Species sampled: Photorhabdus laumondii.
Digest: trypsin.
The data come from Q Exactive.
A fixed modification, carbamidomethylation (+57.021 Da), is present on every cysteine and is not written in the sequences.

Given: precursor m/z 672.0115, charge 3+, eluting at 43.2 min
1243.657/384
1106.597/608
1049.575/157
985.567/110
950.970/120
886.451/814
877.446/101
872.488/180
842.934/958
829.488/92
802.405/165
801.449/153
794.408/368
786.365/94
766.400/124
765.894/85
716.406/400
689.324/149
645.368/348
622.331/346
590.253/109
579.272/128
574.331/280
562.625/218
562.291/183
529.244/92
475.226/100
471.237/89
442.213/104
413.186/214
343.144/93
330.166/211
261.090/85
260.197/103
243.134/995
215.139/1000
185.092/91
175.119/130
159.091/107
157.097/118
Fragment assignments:
175.119 → y1 +R
574.331 → y5
645.368 → y6 +A
716.406 → y7 +A
829.488 → y8 +L
1049.575 → y10 +YG
1106.597 → y11 +G
1243.657 → y12 +H
622.331 → y12(2+)
765.894 → y15(2+) +GMV
794.408 → y16(2+) +G
842.934 → y17(2+) +P
562.291 → y17(3+)
886.451 → y18(2+) +S
950.970 → y19(2+) +E
243.134 → b2 +LE
330.166 → b3 +S
877.446 → y18-H2O(2+)
215.139 → a2
157.097 → SP-CO internal
185.092 → SP internal
343.144 → PGGM internal
442.213 → PGGMV internal
579.272 → PGGMVH internal
562.625 → y17(3+)+i
766.400 → y15(2+)+i
Best hit: LESPGGMVHGYGLAASQLAR, probability 99%
Theoretical neutral mass: 2013.0102 Da | Explained intensity: 83% | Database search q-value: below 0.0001 | Taxon: Photorhabdus laumondii | Residues the ladder does not order: G6-V8, Y11-G12, S16-A19